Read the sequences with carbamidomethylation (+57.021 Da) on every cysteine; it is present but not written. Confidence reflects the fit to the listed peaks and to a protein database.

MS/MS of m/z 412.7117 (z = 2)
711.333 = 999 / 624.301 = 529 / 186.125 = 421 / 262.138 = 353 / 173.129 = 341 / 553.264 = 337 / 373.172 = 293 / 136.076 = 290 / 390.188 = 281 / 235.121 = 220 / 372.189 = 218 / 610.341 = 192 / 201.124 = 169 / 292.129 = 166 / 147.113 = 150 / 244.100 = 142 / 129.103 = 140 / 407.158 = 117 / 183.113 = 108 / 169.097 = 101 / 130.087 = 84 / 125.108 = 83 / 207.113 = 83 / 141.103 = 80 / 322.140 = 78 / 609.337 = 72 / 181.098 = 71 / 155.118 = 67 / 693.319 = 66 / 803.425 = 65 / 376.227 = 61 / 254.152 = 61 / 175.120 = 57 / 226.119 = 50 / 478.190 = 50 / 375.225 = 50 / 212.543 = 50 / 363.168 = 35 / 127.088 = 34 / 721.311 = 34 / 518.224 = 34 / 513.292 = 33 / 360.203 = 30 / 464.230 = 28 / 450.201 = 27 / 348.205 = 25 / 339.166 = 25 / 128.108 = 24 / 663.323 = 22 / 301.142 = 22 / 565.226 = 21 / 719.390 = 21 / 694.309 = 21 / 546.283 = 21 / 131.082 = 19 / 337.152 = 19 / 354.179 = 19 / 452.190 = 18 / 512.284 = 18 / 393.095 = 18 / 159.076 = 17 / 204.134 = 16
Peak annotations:
mz,ion
129.103,y1-H2O
130.087,y1-NH3
131.082,int. SA-CO
136.076,immonium Y
147.113,y1
159.076,int. SA
173.129,a2
183.113,b2-H2O
201.124,b2
254.152,b3-H2O
262.138,y2
292.129,int. YQ
322.140,int. SAY
363.168,int. AYQ
372.189,y3-H2O
373.172,y3-NH3
407.158,int. YQD
450.201,int. SAYQ
553.264,y4
624.301,y5
693.319,y6-H2O
694.309,y6-NH3
711.333,y6
Top hit: LSAYQDK
How sure: secure
Other candidates: n/a
Mods: none | Elemental formula: C36H57N9O13 | Calculated monoisotopic mass: 823.4076 Da | Mass error: +1.5 ppm | Explained intensity: 63% | Bond coverage: 5 of 6 | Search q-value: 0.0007 | From protein: Methionine--tRNA ligase (metG, Q57DD3) | Position in protein: 168-174 | Organism: Brucella abortus | Measured neutral mass: 823.409 Da | Residues the ladder does not order: Y4-Q5

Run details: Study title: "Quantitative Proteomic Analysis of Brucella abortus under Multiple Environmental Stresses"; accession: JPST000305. Sample: Brucella abortus. Recorded for this sample: strain: 104-M; material: cells. The digestion used trypsin. Spectrometer: Q Exactive.